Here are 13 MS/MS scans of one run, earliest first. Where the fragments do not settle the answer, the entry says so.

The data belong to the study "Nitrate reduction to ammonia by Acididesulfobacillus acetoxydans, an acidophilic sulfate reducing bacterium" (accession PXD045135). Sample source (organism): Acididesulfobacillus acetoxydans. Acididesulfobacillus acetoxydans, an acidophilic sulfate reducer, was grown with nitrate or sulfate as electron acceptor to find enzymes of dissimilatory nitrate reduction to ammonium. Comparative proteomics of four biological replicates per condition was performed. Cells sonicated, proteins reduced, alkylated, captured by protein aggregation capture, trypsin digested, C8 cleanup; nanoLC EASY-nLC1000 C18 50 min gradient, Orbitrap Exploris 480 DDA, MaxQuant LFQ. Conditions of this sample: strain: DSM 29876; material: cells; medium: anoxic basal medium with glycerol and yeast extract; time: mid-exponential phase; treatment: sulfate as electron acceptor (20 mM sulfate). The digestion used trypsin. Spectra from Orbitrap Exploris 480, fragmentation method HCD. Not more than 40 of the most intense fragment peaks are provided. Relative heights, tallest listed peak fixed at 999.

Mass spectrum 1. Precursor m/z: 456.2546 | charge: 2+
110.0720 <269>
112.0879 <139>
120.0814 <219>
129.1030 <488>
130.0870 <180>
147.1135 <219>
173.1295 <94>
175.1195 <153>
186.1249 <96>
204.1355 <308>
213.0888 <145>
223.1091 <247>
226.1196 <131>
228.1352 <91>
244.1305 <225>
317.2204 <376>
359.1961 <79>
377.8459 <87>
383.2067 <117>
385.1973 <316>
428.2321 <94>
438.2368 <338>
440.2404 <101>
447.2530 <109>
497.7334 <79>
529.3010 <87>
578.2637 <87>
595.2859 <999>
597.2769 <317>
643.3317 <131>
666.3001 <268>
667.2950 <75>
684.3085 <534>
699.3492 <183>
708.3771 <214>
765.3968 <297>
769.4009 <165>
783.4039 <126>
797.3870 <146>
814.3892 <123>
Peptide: RPEPDLGK, firm, 99%
Fragment ions: 147.1135 y1 | 204.1355 y2 | 317.2204 y3 | 529.3010 y5 | 383.2067 b3 | 595.2859 b5 | 708.3771 b6 | 765.3968 b7 | 129.1030 y1-H2O | 130.0870 y1-NH3 | 186.1249 y2-H2O | 578.2637 b5-NH3 | 447.2530 precursor-H2O 2+ | 112.0879 immonium R-NH3

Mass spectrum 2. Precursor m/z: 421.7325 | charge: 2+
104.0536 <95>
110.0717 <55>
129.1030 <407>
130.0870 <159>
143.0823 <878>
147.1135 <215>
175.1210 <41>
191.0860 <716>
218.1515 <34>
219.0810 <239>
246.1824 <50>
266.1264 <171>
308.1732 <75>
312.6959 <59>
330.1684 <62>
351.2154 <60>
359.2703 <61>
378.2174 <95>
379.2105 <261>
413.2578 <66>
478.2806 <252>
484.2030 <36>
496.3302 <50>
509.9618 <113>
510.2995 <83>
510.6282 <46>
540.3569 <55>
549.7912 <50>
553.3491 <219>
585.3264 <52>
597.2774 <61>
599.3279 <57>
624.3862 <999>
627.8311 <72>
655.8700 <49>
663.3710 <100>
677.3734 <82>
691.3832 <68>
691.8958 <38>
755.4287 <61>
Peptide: SMAGHLVK, firm, 99%
Fragment ions: 147.1135 y1 | 246.1824 y2 | 359.2703 y3 | 496.3302 y4 | 553.3491 y5 | 624.3862 y6 | 312.6959 y6 2+ | 755.4287 y7 | 378.2174 y7 2+ | 219.0810 b2 | 484.2030 b5 | 129.1030 y1-H2O | 130.0870 y1-NH3 | 191.0860 a2 | 266.1264 AGH internal | 308.1732 GHL internal | 379.2105 AGHL internal | 104.0536 immonium M | 110.0717 immonium H

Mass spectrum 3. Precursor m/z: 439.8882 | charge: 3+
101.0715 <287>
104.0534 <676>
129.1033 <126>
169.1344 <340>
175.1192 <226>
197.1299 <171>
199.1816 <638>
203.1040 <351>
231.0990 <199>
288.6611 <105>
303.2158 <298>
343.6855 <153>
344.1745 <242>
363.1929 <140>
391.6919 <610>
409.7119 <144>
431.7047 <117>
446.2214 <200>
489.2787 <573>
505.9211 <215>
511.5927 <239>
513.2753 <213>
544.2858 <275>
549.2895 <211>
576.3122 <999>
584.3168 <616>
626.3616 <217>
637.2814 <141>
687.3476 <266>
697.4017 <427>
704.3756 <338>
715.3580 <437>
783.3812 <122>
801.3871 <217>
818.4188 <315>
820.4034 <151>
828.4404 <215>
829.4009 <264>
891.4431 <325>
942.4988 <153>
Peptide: TEPVAEEMGKAR, good, 90%
Fragment ions: 175.1192 y1 | 820.4034 y7 | 891.4431 y8 | 446.2214 y8 2+ | 544.2858 y10 2+ | 363.1929 y10 3+ | 231.0990 b2 | 203.1040 a2 | 104.0534 immonium M
Probable second peptide in the scan: LLQRVEAMNQSGEKR [z=4] - 303.2158 y2 | 489.2787 y4 | 576.3122 y5 | 704.3756 y6 | 818.4188 y7

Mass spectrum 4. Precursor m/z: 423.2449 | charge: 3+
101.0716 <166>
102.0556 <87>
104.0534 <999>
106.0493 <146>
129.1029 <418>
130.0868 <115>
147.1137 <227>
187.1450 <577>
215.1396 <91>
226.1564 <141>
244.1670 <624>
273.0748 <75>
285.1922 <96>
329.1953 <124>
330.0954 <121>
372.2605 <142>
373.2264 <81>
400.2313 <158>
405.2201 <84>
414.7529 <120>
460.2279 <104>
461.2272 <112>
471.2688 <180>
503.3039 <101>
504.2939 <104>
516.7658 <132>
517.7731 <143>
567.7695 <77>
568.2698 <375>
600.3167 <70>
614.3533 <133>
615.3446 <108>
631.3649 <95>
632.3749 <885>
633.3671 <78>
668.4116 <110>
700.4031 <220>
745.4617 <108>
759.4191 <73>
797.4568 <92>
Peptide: VLREVAEAAGPR, good, 90%
Fragment ions: 329.1953 y3 | 400.2313 y4 | 471.2688 y5 | 600.3167 y6 | 668.4116 b6 | 797.4568 b7 | 102.0556 immonium E

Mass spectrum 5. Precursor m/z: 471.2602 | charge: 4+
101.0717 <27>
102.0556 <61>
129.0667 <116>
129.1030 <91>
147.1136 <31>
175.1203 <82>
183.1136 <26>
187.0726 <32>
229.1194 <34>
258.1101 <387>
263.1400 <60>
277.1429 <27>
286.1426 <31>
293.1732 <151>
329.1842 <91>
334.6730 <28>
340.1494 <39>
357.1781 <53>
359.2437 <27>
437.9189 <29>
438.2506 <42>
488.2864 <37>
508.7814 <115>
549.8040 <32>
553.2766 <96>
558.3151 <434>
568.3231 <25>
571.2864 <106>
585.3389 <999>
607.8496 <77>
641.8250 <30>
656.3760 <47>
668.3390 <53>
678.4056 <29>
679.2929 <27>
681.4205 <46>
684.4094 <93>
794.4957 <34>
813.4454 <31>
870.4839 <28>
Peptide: EGRLDPVVGREKEIER, good, 90%
Fragment ions: 175.1203 y1 | 508.7814 y8 2+ | 558.3151 y9 2+ | 607.8496 y10 2+ | 656.3760 y11 2+ | 437.9189 y11 3+ | 187.0726 b2 | 571.2864 b5 | 668.3390 b6 | 334.6730 b6 2+ | 329.1842 y5-NH3 2+ | 549.8040 y9-NH3 2+ | 438.2506 b4-H2O | 553.2766 b5-H2O | 277.1429 b5-H2O 2+ | 102.0556 a1

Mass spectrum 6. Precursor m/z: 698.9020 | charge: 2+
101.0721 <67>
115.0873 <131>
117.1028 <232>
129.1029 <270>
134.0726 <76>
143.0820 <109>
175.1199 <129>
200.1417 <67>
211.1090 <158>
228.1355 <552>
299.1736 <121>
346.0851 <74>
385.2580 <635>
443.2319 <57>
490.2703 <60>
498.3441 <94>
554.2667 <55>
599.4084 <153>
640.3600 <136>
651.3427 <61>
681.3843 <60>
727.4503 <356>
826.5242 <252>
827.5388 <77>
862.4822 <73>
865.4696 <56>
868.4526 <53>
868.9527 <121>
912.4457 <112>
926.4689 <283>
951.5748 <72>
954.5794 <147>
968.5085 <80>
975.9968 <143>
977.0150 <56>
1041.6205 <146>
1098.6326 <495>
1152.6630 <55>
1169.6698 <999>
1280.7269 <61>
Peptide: VQAGSQVQTIPLR, firm, 99%
Fragment ions: 175.1199 y1 | 385.2580 y3 | 498.3441 y4 | 727.4503 y6 | 826.5242 y7 | 954.5794 y8 | 1041.6205 y9 | 1098.6326 y10 | 1169.6698 y11 | 228.1355 b2 | 299.1736 b3 | 443.2319 b5 | 640.3600 y12-H2O 2+ | 211.1090 b2-NH3 | 200.1417 a2 | 101.0721 immonium Q

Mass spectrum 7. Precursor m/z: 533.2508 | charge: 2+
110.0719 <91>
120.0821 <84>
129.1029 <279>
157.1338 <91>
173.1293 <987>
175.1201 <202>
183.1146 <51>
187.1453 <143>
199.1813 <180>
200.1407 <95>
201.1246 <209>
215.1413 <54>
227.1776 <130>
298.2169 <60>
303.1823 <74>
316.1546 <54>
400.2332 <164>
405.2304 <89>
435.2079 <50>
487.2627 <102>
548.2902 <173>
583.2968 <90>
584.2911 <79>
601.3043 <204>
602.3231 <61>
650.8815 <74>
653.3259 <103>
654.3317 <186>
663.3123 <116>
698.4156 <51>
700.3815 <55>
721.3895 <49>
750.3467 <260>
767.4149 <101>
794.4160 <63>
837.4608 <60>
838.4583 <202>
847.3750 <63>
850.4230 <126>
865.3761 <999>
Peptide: SLDSDLMER, firm, 99%
Fragment ions: 175.1201 y1 | 435.2079 y3 | 548.2902 y4 | 663.3123 y5 | 750.3467 y6 | 865.3761 y7 | 201.1246 b2 | 316.1546 b3 | 847.3750 y7-H2O | 183.1146 b2-H2O | 173.1293 a2

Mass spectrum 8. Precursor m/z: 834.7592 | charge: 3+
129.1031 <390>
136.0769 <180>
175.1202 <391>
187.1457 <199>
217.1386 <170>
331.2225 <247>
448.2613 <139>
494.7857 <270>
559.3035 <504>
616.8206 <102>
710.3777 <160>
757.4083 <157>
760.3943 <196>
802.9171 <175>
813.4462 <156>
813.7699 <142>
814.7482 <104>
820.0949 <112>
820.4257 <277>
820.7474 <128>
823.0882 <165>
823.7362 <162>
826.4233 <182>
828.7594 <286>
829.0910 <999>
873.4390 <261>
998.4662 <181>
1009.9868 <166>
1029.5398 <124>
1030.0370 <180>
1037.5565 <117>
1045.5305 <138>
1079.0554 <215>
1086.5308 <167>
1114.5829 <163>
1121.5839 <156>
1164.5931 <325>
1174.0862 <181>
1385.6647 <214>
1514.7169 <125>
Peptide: MLELNRPEWTDEKTGELERR, good, 90%
Fragment ions: 175.1202 y1 | 331.2225 y2 | 494.7857 y8 2+ | 559.3035 y9 2+ | 616.8206 y10 2+ | 760.3943 y12 2+ | 873.4390 y14 2+ | 757.4083 b6 | 1385.6647 b11 | 1514.7169 b12 | 1086.5308 b18 2+ | 217.1386 a2 | 828.7594 precursor-H2O 3+ | 829.0910 precursor-NH3 3+

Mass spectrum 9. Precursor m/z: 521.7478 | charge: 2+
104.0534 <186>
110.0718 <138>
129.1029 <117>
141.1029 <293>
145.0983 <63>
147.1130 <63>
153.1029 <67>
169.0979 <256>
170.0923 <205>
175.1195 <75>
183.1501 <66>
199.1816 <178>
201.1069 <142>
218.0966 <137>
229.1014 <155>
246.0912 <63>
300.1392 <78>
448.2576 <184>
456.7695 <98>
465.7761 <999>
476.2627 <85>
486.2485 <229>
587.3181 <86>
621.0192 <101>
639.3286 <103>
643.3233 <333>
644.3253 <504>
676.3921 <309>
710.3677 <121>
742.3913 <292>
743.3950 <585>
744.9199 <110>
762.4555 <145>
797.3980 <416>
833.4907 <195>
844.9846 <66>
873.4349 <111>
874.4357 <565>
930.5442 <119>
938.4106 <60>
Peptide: NMSAYFGPR, good, 90%
Fragment ions: 175.1195 y1 | 476.2627 y4 | 639.3286 y5 | 710.3677 y6 | 797.3980 y7 | 246.0912 b2 | 218.0966 a2 | 104.0534 immonium M
Probable second peptide in the scan: APMVGTFYR [z=2] - 169.0979 b2 | 300.1392 b3 | 643.3233 y5 | 742.3913 y6 | 873.4349 y7

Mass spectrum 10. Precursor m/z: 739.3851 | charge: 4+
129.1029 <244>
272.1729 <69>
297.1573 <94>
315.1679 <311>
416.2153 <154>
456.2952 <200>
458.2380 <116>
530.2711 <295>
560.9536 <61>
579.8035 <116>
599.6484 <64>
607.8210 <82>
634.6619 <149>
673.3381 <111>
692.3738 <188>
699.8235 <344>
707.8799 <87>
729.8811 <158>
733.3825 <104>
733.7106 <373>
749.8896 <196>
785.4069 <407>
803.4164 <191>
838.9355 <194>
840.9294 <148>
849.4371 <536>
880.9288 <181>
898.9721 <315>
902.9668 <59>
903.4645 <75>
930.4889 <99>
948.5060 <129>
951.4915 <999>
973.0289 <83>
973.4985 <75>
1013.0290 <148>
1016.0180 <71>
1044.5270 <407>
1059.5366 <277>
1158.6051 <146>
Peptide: FGREIMPVEVVQADGTRAPVKTDEGPR, good, 90%
Fragment ions: 272.1729 y2 | 458.2380 y4 | 692.3738 y13 2+ | 749.8896 y14 2+ | 785.4069 y15 2+ | 849.4371 y16 2+ | 898.9721 y17 2+ | 599.6484 y17 3+ | 948.5060 y18 2+ | 1013.0290 y19 2+ | 416.2153 b7 2+ | 930.4889 b8 | 1059.5366 b9 | 530.2711 b9 2+ | 1158.6051 b10 | 579.8035 b10 2+ | 840.9294 y16-NH3 2+

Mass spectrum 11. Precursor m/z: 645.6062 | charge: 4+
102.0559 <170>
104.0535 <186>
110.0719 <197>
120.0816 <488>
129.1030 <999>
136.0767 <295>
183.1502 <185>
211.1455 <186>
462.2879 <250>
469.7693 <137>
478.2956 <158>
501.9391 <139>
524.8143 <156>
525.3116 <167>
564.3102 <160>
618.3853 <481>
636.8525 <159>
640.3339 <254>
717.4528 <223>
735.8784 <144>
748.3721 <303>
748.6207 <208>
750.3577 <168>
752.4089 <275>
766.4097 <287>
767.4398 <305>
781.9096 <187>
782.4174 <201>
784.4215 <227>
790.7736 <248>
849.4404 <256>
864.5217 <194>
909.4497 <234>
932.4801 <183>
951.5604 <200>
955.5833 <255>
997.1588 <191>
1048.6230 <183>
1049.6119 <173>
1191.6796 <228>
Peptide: KTPKLDELEHGPWPSFVTEIKK, tentative, 60%; other, tentative, 40%
Fragment ions: 618.3853 y5 | 717.4528 y6 | 864.5217 y7 | 951.5604 y8 | 1048.6230 y9 | 524.8143 y9 2+ | 766.4097 b13 2+ | 129.1030 y1-H2O | 849.4404 b15-H2O 2+ | 102.0559 immonium E | 110.0719 immonium H | 120.0816 immonium F | 525.3116 y9 2+ iso1

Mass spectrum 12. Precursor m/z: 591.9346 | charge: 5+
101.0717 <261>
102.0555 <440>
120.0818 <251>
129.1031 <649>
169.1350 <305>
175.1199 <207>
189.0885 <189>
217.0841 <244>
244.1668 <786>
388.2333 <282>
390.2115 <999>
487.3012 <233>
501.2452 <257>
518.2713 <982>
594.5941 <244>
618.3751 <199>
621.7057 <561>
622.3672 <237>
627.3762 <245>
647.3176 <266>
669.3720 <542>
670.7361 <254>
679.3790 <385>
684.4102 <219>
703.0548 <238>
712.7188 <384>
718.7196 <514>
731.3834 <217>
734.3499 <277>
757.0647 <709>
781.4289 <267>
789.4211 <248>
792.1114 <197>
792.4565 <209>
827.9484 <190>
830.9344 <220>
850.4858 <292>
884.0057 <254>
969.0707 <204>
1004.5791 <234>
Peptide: PVTLVKERFPSKVGEVILGATSEQGGTR, good, 90%
Fragment ions: 175.1199 y1 | 390.2115 y4 | 518.2713 y5 | 647.3176 y6 | 734.3499 y7 | 627.3762 b17 3+ | 501.2452 y5-NH3 | 169.1350 a2 | 101.0717 immonium Q | 102.0555 immonium E | 120.0818 immonium F

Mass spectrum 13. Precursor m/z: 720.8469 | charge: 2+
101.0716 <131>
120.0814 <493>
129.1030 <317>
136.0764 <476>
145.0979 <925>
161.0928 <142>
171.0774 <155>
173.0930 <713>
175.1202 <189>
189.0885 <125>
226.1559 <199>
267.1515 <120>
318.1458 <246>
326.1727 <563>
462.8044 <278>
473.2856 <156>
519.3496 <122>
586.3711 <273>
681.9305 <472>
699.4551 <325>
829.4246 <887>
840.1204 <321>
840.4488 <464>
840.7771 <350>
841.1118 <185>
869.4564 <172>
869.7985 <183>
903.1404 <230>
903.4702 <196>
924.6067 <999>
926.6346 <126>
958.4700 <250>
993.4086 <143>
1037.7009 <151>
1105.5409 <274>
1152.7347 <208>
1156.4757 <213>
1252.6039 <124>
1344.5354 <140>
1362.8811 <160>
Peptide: STFFEPEELWR, firm, 99%
Fragment ions: 175.1202 y1 | 829.4246 y6 | 958.4700 y7 | 1105.5409 y8 | 1252.6039 y9 | 189.0885 b2 | 171.0774 b2-H2O | 318.1458 b3-H2O | 161.0928 a2 | 120.0814 immonium F
Probable second peptide in the scan: TATSPYGRDESMGYPLDLPKLLAQVR [z=4] - 173.0930 b2 | 473.2856 y4 | 586.3711 y5 | 699.4551 y6 | 924.6067 y8